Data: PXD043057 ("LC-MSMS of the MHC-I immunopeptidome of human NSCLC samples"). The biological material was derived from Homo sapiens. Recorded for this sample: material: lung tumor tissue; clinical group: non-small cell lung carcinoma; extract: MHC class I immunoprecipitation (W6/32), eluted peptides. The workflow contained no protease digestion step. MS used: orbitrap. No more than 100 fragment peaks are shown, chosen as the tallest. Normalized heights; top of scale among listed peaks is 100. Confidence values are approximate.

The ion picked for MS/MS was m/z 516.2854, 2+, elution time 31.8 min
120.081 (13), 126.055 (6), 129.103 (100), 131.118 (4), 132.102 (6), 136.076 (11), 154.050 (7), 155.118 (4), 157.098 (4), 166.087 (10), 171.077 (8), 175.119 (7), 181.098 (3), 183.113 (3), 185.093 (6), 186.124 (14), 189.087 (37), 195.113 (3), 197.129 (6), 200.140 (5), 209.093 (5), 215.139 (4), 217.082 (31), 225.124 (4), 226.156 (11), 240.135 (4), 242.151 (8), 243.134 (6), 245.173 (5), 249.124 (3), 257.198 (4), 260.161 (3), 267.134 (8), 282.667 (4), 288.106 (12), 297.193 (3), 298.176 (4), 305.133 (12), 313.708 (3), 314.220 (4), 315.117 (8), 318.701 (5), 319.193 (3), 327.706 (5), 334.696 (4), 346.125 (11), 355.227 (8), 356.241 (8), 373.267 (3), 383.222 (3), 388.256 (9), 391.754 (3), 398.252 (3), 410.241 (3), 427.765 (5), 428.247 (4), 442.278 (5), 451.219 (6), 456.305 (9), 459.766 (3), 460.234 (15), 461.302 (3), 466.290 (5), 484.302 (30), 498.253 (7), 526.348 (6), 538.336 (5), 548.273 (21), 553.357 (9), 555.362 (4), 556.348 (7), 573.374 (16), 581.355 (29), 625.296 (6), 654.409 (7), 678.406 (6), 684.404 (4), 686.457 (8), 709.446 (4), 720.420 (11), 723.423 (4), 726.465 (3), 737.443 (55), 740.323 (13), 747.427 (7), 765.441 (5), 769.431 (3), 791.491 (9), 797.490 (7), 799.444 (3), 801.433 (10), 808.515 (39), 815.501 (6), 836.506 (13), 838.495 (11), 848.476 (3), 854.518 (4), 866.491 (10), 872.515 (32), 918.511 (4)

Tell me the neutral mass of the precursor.
1030.556 Da, which is the difference m/z − 1.00728 multiplied by 2.

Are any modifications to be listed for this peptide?
No, none.

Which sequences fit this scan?
RAKQPPSTF - firm, 99%

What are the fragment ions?
166.09 → y1
267.13 → y2
451.22 → y4
548.27 → y5
356.24 → b3
484.30 → b4
581.36 → b5
678.41 → b6
765.44 → b7
383.22 → b7++
866.49 → b8
249.12 → y2-H2O
466.29 → b4-H2O
282.67 → b5-NH3++
747.43 → b7-H2O
848.48 → b8-H2O
456.31 → a4
553.36 → a5
737.44 → a7
838.50 → a8
120.08 → F immonium

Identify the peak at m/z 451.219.
mz=451.219; ion=y4; description=the last 4 residues (PSTF), charge 1+